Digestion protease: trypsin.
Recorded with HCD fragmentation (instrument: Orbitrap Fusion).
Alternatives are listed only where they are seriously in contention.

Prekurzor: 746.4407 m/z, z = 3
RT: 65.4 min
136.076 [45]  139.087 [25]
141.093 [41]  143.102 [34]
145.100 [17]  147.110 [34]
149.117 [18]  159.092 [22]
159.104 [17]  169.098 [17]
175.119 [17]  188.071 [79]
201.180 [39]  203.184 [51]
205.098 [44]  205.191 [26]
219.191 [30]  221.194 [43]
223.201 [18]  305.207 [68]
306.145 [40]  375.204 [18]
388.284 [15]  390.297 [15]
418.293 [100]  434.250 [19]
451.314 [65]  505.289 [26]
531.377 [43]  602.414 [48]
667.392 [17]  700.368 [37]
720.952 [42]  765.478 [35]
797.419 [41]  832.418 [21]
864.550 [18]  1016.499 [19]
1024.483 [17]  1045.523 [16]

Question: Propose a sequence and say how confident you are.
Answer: [+304.2054]-IIAYVSGK[+304.2054]PPPTVTW
How sure: secure

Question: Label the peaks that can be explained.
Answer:
Y immonium 136.076
W immonium 159.092
y1 205.098
y2 306.145
a1 390.297
b1 418.293
b2 531.377
b3 602.414
y6 700.368
b8++ 720.952
b4 765.478
y7 797.419
b5 864.550

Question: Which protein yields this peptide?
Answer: Titin (A0A480SN35), residues 11319 to 11333; it is shared, with other genes numbering 19.

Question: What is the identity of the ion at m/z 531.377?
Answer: At m/z 531.377 the ion is b2, which denotes the first 2 residues (II), charge 1+.

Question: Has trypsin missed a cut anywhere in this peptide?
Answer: Zero missed sites.

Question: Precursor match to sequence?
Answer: The expected m/z is 746.4433, making the error -3.5 ppm.